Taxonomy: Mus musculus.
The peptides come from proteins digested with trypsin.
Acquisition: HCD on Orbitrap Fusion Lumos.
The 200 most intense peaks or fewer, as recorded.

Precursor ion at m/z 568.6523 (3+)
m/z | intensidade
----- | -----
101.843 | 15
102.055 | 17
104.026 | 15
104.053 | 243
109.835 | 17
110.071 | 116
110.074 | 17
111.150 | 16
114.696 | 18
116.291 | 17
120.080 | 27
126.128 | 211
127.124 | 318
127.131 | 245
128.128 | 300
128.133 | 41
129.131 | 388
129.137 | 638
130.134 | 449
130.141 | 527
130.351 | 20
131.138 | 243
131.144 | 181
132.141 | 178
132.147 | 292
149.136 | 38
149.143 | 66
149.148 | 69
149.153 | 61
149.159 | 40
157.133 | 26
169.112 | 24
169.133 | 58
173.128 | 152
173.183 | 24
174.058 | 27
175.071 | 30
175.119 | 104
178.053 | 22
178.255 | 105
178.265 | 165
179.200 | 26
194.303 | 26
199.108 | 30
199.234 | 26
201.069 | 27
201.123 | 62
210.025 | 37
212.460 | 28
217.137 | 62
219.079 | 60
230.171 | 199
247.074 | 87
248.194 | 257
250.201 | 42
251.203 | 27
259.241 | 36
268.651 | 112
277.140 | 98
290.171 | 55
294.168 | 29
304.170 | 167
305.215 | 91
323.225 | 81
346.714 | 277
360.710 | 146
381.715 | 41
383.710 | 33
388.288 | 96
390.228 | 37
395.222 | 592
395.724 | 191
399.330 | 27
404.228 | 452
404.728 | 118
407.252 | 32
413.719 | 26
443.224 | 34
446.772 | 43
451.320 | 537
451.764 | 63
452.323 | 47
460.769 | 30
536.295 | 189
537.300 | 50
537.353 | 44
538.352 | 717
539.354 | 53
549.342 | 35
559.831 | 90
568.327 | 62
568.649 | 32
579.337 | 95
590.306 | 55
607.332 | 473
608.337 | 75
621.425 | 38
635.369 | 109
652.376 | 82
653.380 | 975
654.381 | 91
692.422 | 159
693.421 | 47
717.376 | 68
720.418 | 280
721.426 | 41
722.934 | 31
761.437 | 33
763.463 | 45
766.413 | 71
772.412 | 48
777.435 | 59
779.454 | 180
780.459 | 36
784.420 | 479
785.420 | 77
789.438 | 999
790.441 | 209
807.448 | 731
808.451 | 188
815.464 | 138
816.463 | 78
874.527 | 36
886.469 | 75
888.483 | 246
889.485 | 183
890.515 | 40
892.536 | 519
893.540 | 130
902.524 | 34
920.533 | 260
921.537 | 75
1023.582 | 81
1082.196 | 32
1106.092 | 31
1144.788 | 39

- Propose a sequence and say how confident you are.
  HRLEAISIMDSK[+304.2071] (0.99)

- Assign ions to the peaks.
  789.438  b7-H2O
653.380  y3
807.448  b7
538.352  y2
129.137  tag reporter
395.222  b7-H2O++
451.320  y1
130.141  tag reporter
892.536  a8
784.420  y4
607.332  b5
404.228  b7++
130.134  tag reporter
129.131  tag reporter
127.124  tag reporter
128.128  tag reporter
132.147  tag reporter
720.418  b6
920.533  b8
127.131  tag reporter
104.053  immonium M
131.138  tag reporter
126.128  tag reporter
790.441  b7-H2O M+1
395.724  b7-H2O++ M+1
536.295  b4
808.451  b7 M+1
131.144  tag reporter
779.454  a7
132.141  tag reporter
304.170  b5++
692.422  a6
173.128  internal IS-CO
360.710  b6++
893.540  a8 M+1
404.728  b7++ M+1
110.071  immonium H
268.651  b4++
635.369  y3-H2O
277.140  b2-NH3
579.337  a5
305.215  intact tag
654.381  y3 M+1
247.074  internal MD
785.420  y4 M+1
608.337  b5 M+1
921.537  b8 M+1
766.413  y4-H2O
451.764  b8-H2O++
201.123  internal IS
219.079  internal MD-CO
590.306  b5-NH3
539.354  y2 M+1
537.300  b4 M+1
452.323  y1 M+1
693.421  a6 M+1
721.426  b6 M+1
128.133  tag reporter
390.228  b3-NH3
780.459  a7 M+1
902.524  b8-H2O
383.710  y4-H2O++
407.252  b3
460.769  b8++
294.168  b2
102.055  immonium E

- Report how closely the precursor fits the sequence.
  Theoretical m/z 568.6526; mass error -0.6 ppm.